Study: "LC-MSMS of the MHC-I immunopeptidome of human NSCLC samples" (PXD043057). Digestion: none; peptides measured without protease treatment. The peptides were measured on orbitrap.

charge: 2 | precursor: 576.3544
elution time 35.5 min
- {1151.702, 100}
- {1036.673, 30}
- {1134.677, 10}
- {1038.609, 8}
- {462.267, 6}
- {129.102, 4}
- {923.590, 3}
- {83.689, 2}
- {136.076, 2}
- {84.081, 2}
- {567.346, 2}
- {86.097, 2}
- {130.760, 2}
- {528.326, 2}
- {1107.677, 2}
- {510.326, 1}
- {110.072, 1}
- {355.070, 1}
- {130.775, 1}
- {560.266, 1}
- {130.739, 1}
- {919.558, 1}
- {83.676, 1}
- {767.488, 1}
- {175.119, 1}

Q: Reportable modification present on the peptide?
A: Modifications to report: none.

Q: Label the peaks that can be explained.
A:
mz,ion
767.488,y6
923.590,y7 +R
1036.673,y8 +L
919.558,b7
510.326,y8-NH3 2+
567.346,parent-H2O 2+
1151.702,parent
84.081,imm K-NH3
86.097,imm L/I
110.072,imm H

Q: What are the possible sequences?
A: DLRLKHRTL
Reliability: almost certain, 99%

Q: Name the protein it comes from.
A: Caspase recruitment domain-containing protein 10 (CARD10, Q9BWT7), residues 362 to 370.